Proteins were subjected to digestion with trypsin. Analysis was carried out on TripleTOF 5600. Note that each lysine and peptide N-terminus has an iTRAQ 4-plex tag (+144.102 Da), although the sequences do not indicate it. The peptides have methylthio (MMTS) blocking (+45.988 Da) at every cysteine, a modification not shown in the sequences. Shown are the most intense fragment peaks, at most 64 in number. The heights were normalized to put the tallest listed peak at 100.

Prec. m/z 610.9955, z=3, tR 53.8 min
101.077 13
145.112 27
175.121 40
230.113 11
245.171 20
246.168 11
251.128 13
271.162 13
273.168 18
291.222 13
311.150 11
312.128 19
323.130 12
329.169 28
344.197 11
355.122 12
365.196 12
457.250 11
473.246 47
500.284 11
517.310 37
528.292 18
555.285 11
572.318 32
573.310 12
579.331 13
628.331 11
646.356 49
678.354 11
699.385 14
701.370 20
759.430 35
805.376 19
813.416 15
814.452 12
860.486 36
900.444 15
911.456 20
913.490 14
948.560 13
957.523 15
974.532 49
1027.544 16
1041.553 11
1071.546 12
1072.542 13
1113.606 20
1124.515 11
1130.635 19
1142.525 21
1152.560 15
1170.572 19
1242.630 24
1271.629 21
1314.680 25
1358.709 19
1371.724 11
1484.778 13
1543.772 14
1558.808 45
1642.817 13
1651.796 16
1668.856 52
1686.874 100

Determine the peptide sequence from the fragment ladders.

Neutral precursor mass: 1829.965 Da, from m/z 610.9955 at charge 3+.

y series, C-terminal end first, starting from the mass of water plus a proton (19.018):
y1 175.121: +156.103 = R
y? 517.310: +342.189 = a gap that could be R + W
y? 646.356: +129.046 = E
y? 759.430: +113.074 = L/I
y? 860.486: +101.056 = T
y? 974.532: +114.046 = N
y? 1130.635: +156.103 = R
y? 1558.808: +428.173 = an unread stretch
Mass difference, last y ion to MH+: 272.16 = Q with the terminal +144.10

Here is the b series, read from the N-terminus and starting from a proton (1.007):
b1 273.168: +272.161 = Q with the terminal +144.10
b3 473.246: +200.078 = a gap that could be A + E
b4 572.318: +99.072 = V
b5 701.370: +129.052 = E
b? 1072.542: +371.172 = an unread stretch
b? 1314.680: +242.138 = a gap that could be E + L/I
b? 1543.772: +229.092 = a gap that could be Q + T
MH+ less water exceeds the last b ion by 269.19, corresponding to a gap that could be L/I + R

From b 1543.772, y 175.121 and the neutral mass: 113.09 = L/I

So far the sequence reads Q[200.078]VERNTLE[229.092]LR, with masses in place of the unread parts. I and L are not distinguished.

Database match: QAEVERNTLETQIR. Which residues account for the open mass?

AE accounts for the 200.078 gap (calc. 200.080).
TQ accounts for the 229.092 gap (calc. 229.106).
Its calculated mass is 1829.972 Da, and the precursor gives 1829.965.

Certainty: high, 99%
Peak assignments: 175.121 [y1], 517.310 [y4], 646.356 [y5], 759.430 [y6], 860.486 [y7], 974.532 [y8], 1130.635 [y9], 1558.808 [y13], 273.168 [b1], 473.246 [b3], 572.318 [b4], 701.370 [b5], 1072.542 [b8], 1314.680 [b10], 1543.772 [b12], 500.284 [y4-NH3], 628.331 [y5-H2O], 1113.606 [y9-NH3], 1242.630 [y10-NH3], 555.285 [b4-NH3], 245.171 [a1], 230.113 [internal-TQ]